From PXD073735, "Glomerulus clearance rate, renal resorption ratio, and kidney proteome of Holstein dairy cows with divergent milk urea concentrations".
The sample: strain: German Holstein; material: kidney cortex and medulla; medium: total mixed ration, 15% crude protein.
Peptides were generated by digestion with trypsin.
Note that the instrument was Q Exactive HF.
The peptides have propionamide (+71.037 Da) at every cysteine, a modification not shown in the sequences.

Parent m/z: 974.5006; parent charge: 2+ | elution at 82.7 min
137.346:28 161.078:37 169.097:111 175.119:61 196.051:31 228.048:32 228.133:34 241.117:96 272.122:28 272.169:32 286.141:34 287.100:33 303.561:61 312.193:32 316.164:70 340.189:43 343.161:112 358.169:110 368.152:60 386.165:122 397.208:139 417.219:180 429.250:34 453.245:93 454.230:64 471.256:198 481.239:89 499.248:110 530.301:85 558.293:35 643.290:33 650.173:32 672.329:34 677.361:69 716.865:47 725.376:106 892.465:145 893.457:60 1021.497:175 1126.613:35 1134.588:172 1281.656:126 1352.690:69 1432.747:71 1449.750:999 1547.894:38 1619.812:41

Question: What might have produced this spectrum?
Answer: DGVGGLPAFLENTFIGNAR, probability 0.99

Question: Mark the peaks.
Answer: 1449.75 is y13+ | 471.26 is a6+ | 417.22 is y4+ | 1021.50 is y9+ | 1134.59 is y10+ | 892.47 is y8+ | 1281.66 is y11+ | 386.17 is b5+ | 169.10 is internal PA | 358.17 is a5+ | 499.25 is b6+ | 725.38 is y13++ | 481.24 is b6-H2O+ | 530.30 is y5+ | 316.16 is internal PAF | 677.36 is y6+ | 1352.69 is y12+ | 175.12 is y1+ | 368.15 is b5-H2O+ | 716.87 is y13-NH3++ | 558.29 is internal PAFLE | 429.25 is internal LPAF | 228.13 is internal GGL | 672.33 is internal PAFLEN | 272.12 is b3+